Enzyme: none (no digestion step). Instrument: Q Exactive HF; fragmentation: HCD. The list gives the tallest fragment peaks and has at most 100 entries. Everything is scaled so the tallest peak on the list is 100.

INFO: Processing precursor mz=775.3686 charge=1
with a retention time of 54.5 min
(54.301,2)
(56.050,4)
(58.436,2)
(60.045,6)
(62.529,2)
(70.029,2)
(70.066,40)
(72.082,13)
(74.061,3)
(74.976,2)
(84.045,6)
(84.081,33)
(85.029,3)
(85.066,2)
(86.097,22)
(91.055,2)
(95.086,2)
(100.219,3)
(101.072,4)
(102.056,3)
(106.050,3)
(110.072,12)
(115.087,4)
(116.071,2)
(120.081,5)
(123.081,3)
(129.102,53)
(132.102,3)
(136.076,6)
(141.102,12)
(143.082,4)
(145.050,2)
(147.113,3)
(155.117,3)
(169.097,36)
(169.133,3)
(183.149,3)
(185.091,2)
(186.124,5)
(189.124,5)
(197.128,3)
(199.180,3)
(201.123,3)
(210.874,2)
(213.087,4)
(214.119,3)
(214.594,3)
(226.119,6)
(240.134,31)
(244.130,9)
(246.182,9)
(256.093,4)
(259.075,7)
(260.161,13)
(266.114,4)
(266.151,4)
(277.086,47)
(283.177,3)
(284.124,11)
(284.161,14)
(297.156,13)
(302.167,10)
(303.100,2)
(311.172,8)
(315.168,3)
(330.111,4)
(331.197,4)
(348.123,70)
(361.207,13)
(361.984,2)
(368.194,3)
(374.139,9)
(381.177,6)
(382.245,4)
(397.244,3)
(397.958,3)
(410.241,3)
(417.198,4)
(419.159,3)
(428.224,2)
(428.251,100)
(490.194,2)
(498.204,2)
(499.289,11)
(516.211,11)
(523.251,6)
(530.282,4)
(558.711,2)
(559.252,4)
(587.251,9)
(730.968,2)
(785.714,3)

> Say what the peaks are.
428.251 -> y5, 348.123 -> b3, 277.086 -> b2, 70.066 -> P immonium, 169.097 -> internal AP, 240.134 -> internal APA, 86.097 -> L/I immonium, 260.161 -> y3, 297.156 -> internal PAAG, 141.102 -> internal AP-CO, 284.124 -> b3-CH4SO, 499.289 -> y6, 516.211 -> b5, 587.251 -> b6, 311.172 -> internal APAA, 381.177 -> b4-CH4SO, 523.251 -> b6-CH4SO, 84.045 -> E-H2O immonium, 189.124 -> y2, 331.197 -> y4, 115.087 -> internal AA-CO, 213.087 -> b2-CH4SO, 143.082 -> internal AA, 559.252 -> a6, 132.102 -> y1, 102.056 -> E immonium, 498.204 -> b5-H2O

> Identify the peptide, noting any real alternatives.
M[Oxidation]EAPAAGL (very high, 99%)

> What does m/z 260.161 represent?
m/z 260.161, ion y3, the last 3 residues (AGL), charge 1+.

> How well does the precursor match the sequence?
Against the calculated m/z of 775.3655, the error is +4.0 ppm.

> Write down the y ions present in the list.
y1, y2, y3, y4, y5 and y6.

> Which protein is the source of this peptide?
Dolichyl-diphosphooligosaccharide--protein glycosyltransferase subunit 1 (RPN1, P04843), residues 1 to 8.